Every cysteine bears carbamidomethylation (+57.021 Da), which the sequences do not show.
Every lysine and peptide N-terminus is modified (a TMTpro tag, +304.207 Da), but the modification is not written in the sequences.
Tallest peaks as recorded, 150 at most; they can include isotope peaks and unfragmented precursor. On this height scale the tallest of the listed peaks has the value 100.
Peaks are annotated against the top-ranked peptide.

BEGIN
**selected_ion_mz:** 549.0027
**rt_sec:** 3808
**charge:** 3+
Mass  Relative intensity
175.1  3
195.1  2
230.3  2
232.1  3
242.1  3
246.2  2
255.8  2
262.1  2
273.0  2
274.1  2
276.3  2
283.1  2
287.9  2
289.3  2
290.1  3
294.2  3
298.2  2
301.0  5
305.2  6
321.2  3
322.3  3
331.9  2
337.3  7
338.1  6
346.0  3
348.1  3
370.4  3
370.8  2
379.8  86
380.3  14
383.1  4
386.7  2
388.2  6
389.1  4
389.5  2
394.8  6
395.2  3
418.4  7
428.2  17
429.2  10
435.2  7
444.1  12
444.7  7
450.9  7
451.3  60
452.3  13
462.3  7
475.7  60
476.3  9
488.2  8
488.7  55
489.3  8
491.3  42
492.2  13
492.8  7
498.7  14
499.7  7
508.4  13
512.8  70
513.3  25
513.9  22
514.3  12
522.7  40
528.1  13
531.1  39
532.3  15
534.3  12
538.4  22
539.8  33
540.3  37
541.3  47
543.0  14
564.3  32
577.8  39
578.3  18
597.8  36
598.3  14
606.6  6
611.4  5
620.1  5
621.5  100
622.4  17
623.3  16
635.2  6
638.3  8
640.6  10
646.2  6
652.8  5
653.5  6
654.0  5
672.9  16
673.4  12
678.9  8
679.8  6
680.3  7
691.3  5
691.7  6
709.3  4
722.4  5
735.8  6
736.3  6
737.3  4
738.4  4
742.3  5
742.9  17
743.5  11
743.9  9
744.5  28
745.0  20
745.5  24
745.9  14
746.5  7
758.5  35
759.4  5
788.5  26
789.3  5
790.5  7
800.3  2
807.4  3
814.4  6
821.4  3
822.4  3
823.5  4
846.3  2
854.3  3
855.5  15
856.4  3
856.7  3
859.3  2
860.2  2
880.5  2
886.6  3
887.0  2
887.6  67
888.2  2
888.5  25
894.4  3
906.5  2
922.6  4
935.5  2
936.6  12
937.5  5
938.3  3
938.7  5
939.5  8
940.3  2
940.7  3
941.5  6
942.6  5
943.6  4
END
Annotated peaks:
451.3: y1 +K
564.3: y2 +L
621.5: y3 +G
758.5: y4 +H
534.3: y7(2+) +PLV
577.8: y8(2+) +S
491.3: b2 +AD
578.3: b3 +S
788.5: b5 +PL
887.6: b6 +V
512.8: b7(2+) +H
541.3: b8(2+) +G
597.8: b9(2+) +L
452.3: y1+i
492.2: b2+i
622.4: y3+i
759.4: y4+i
789.3: b5+i
Likeliest peptide: ADSPLVHGLK
Estimated probability: 0.99
Runners-up: none
Formula: C62[13C]14H127N15[15N]4O20
Bond coverage: 7 of 9
Organism: Streptomyces formicae

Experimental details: The sample was prepared from Streptomyces formicae. Sample details: material: whole-cell biomass; medium: SFM agar; time: 5 days growth. Enzyme used for proteolysis: trypsin. Acquisition details: instrument Orbitrap Eclipse, fragmentation CID. Fragments were measured at unit resolution, so match them within 0.5 m/z.